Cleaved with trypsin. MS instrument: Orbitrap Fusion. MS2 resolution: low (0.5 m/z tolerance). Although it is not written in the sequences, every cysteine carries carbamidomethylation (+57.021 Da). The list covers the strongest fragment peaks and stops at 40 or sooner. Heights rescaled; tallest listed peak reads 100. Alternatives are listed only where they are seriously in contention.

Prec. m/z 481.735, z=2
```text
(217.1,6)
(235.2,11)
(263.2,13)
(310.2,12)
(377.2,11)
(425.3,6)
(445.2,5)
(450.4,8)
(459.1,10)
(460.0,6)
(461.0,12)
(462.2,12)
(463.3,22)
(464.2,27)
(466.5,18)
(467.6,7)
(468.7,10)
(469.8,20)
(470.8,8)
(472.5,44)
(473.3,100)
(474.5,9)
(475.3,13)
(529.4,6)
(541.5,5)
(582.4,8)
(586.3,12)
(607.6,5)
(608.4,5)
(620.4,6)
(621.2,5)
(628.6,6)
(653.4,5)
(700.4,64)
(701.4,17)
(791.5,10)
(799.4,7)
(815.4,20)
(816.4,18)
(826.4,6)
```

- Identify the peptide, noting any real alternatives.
  FDNIYYK 0.99

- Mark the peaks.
  310.2 is y2 +YK | 586.3 is y4 +IY | 700.4 is y5 +N | 815.4 is y6 +D | 263.2 is b2 +FD | 377.2 is b3 +N | 653.4 is b5 +IY | 816.4 is b6 +Y | 799.4 is b6-NH3 | 235.2 is a2 | 472.5 is p-H2O++ | 701.4 is y5 iso1